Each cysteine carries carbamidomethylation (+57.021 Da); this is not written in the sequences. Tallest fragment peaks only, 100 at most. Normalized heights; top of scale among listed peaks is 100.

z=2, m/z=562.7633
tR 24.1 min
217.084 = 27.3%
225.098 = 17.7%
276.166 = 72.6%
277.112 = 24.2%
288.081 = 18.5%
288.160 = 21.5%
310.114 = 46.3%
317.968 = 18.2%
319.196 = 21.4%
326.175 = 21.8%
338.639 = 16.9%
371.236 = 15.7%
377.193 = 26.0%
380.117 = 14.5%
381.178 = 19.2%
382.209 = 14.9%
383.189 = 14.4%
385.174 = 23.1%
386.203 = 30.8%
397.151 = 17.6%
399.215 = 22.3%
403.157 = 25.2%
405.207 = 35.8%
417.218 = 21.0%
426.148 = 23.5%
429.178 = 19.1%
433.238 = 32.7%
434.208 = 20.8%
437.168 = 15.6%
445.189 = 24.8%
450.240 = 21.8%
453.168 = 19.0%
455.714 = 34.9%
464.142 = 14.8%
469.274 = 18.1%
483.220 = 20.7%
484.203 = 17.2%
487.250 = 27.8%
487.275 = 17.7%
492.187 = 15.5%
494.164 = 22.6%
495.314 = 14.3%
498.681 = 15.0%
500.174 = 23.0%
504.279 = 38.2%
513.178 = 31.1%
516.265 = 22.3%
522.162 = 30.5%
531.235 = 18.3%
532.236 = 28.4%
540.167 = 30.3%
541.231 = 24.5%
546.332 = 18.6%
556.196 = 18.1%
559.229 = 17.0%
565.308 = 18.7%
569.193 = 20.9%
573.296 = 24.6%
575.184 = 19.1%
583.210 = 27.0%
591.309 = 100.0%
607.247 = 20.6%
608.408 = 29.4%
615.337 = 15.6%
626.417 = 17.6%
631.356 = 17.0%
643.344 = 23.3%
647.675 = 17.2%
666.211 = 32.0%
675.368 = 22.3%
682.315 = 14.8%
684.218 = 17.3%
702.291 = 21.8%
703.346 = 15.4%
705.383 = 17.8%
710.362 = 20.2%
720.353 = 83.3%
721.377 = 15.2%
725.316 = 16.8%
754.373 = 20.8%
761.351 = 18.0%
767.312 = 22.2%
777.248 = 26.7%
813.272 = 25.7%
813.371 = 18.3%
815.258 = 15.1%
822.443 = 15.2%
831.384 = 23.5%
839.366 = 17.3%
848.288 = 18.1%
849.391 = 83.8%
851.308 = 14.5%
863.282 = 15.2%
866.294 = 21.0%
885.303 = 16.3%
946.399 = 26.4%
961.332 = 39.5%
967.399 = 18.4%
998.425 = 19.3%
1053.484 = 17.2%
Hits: {"AGFEESVETR": "99%"}
Mods: none
Explained intensity: 22%
Bonds covered: 7 of 9
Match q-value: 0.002
Termini: one end was not made by the enzyme
Fragment annotation: 276.166 [y2], 405.207 [y3], 445.189 [internal EESV], 487.250 [y4-NH3], 504.279 [y4], 573.296 [y5-H2O], 591.309 [y5], 720.353 [y6], 831.384 [y7-H2O], 849.391 [y7], 1053.484 [y9]

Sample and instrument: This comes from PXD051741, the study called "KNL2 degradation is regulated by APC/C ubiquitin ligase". The sample was taken from Arabidopsis thaliana. Conditions of this sample: extract: IgG bead affinity purification, in-gel tryptic digest. Enzyme: trypsin. Instrument: maXis.